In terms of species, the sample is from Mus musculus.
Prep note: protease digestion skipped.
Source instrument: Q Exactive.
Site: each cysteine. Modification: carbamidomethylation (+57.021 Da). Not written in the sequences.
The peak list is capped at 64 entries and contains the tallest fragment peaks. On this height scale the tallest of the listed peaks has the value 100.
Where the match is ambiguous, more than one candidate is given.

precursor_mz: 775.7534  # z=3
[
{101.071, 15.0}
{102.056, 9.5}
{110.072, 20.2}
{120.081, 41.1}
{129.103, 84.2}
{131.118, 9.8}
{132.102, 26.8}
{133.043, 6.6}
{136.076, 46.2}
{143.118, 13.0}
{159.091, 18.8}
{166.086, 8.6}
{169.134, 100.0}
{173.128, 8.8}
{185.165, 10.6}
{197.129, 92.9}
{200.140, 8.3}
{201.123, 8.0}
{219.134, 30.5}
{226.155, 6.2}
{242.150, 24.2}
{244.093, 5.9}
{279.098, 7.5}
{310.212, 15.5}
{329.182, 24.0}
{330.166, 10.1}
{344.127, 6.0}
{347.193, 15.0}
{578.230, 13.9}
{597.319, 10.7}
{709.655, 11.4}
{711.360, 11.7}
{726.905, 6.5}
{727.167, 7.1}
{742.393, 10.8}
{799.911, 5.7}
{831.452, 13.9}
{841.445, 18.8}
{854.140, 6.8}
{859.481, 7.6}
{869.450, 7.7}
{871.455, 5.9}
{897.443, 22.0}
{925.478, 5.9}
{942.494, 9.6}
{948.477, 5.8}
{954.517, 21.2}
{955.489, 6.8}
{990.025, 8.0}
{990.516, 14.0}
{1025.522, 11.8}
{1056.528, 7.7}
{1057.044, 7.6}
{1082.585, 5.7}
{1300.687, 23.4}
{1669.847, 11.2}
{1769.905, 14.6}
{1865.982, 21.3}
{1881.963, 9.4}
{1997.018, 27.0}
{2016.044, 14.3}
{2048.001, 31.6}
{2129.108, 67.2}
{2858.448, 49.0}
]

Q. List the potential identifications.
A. PVISAENWKPATKTDQVIQSL [almost certain]

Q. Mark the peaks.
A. 101.071 immonium Q, 102.056 immonium E, 132.102 y1, 159.091 immonium W, 169.134 a2, 197.129 b2, 201.123 y2-H2O, 219.134 y2, 226.155 internal KP, 242.150 internal IQ, 244.093 internal EN, 310.212 b3, 329.182 y3-H2O, 330.166 y3-NH3, 347.193 y3, 597.319 b6, 711.360 b7, 869.450 a8, 897.443 b8, 990.025 b18²⁺, 1025.522 b9, 1300.687 y12, 1865.982 b17, 2016.044 y18, 2129.108 y19

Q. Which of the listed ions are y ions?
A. y1, y2, y3, y12, y18 and y19.

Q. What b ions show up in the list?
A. b2, b3, b6, b7, b8, b9, b17 and b18.

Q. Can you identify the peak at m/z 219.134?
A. The peak at m/z 219.134 belongs to y2, i.e. the last 2 residues (SL), charge 1+.